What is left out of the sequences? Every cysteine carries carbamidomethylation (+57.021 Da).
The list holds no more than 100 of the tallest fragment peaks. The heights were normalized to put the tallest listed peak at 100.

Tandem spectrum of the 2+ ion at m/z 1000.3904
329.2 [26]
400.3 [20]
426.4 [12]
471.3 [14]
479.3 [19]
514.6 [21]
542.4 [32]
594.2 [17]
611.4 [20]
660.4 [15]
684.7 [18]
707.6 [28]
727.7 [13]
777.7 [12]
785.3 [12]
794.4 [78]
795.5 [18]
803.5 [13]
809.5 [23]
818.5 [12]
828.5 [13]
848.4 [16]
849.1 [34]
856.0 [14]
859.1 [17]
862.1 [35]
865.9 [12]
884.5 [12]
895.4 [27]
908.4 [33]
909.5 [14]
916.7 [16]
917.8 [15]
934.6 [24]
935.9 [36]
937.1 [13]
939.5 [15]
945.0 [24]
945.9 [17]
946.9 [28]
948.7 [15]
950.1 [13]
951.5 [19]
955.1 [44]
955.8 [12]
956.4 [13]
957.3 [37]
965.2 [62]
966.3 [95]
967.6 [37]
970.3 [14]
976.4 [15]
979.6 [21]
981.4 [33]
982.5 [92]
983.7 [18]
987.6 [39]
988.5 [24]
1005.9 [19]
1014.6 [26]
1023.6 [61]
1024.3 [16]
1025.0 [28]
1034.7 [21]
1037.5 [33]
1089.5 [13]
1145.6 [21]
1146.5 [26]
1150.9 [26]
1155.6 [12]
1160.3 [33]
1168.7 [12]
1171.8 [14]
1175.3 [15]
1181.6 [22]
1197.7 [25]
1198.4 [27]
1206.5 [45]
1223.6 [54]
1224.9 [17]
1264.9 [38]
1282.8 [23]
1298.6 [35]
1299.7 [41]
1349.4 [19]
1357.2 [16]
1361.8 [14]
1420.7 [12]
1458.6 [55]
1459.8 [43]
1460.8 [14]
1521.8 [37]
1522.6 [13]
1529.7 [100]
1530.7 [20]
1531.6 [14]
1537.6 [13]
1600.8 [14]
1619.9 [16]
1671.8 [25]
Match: APCAAACTCAGDSLDCSGR, probability 0.99
Modified residues: only the fixed ones; Monoisotopic mass: 1998.7652 Da; Protein: Leucine-rich repeats and immunoglobulin-like domains protein 1 (Lrig1, P70193); Protein positions: 41-59; Organism: Mus musculus; Residues the ladder does not order: P2-C3, S13-L14, C16-R19
Identified fragments: 329.2 b3+ | 400.3 b4+ | 471.3 b5+ | 479.3 y4+ | 542.4 b6+ | 594.2 y5+ | 785.3 b8-H2O+ | 794.4 y7+ | 795.5 y7+ M+1 | 803.5 b8+ | 909.5 y8+ | 965.2 y18++ | 966.3 y9+ | 1037.5 y10+ | 1197.7 y11+ | 1206.5 b12+ | 1298.6 y12+ | 1458.6 y13+ | 1459.8 y13+ M+1 | 1521.8 b15+ | 1522.6 b15+ M+1 | 1529.7 y14+ | 1530.7 y14+ M+1 | 1600.8 y15+ | 1671.8 y16+

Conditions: The sample under study is from Mus musculus. Sample conditions: strain: 4T1; material: extracellular vesicles; treatment: vehicle (cremophor); time: 72 h; medium: EV-depleted medium with 5% FBS. Data acquired on LTQ Orbitrap Elite. Fragments were measured at unit resolution, so match them within 0.5 m/z.